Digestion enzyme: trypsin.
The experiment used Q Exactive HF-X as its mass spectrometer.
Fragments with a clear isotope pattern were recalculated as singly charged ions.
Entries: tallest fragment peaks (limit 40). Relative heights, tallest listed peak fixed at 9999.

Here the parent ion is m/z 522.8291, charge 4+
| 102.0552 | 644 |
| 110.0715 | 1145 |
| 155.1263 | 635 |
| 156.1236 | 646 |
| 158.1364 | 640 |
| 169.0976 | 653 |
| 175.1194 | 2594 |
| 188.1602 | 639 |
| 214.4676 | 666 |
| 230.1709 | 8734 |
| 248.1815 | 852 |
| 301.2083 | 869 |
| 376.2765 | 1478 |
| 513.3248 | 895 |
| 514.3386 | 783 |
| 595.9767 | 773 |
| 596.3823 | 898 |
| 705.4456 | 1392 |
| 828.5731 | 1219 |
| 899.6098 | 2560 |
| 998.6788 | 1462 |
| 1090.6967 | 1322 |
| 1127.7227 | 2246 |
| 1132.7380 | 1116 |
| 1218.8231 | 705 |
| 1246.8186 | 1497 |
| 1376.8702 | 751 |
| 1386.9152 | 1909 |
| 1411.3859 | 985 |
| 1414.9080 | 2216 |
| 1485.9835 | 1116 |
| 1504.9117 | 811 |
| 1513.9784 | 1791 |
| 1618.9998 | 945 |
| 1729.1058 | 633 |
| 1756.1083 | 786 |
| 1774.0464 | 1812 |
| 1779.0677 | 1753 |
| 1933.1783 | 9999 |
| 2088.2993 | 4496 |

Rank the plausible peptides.
1) (tmt)-AK(tmt)VAAVEMLK(tmt)GQR - secure, 99%

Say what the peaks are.
175.1194 [y1 +R]; 301.2083 [b1 +(tmt)-A]; 828.5731 [b4 +K(tmt)VA]; 899.6098 [b5 +A]; 998.6788 [b6 +V]; 1127.7227 [b7 +E]; 1729.1058 [b10 +MLK(tmt)]; 2088.2993 [precursor]; 102.0552 [imm E]; 230.1709 [cleaved tag]

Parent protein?
Unconventional myosin-Id (MYO1D, O94832), residues 802 to 814.

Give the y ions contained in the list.
y1.